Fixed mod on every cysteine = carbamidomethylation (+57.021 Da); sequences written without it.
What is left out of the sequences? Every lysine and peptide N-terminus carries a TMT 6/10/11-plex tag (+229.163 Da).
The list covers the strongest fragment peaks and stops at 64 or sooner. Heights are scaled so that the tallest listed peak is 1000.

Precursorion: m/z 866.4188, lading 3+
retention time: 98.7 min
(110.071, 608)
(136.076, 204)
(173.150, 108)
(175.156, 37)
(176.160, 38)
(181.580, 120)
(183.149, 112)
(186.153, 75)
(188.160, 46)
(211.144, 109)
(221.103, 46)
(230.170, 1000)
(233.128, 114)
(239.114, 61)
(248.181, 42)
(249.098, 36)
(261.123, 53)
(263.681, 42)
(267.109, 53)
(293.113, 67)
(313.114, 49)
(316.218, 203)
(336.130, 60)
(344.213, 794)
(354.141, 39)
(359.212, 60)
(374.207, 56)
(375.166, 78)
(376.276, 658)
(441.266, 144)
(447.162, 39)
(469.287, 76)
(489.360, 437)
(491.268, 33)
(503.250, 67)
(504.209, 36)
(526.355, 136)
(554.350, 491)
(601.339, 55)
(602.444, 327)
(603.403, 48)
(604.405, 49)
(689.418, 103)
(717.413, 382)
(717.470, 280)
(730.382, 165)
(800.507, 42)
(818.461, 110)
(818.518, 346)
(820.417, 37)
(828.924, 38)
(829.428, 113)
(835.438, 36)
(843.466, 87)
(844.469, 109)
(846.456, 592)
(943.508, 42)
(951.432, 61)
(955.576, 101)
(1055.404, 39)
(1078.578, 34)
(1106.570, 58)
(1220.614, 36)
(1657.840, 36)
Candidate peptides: {"ELEEIHIDS[Phospho]M[Oxidation]DEEVNIK": "highly likely"}
Modifications: phosphorylation on S9 and oxidation on M10
Chemical formula: C102[13C]8H180N23[15N]2O42PS
Mass error: -1.5 ppm
Backbone bonds with an ion: 7 of 16
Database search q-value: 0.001
From protein: Protein kinase domain-containing protein (PF3D7_1112100, Q8IIP2)
Protein's organism: Plasmodium falciparum
Ion assignments: y1 +K (376.28), y2 +I (489.36), y3 +N (603.40), b1 +E (359.21), b3 +LE (601.34), b4 +E (730.38), b5 +I (843.47), H immonium (110.07), cleaved tag (230.17)

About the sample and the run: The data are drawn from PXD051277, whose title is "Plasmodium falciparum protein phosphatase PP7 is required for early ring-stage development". The sample material stems from Plasmodium falciparum 3D7. Conditions of this sample: strain: 3D7 DiCre PP7-HA:loxP; material: schizonts (saponin-lysed parasite pellet); medium: RPMI 1640 with Albumax II in human erythrocytes; extract: SMOAC phosphopeptide enrichment, basic reversed-phase fractionation; tmt channels: vehicle (DMSO) vs rapamycin-induced PP7 disruption, 5 each; fraction: fraction 4. Protease used: trypsin. The fragmentation method was HCD, and the measurements were made on Orbitrap Eclipse.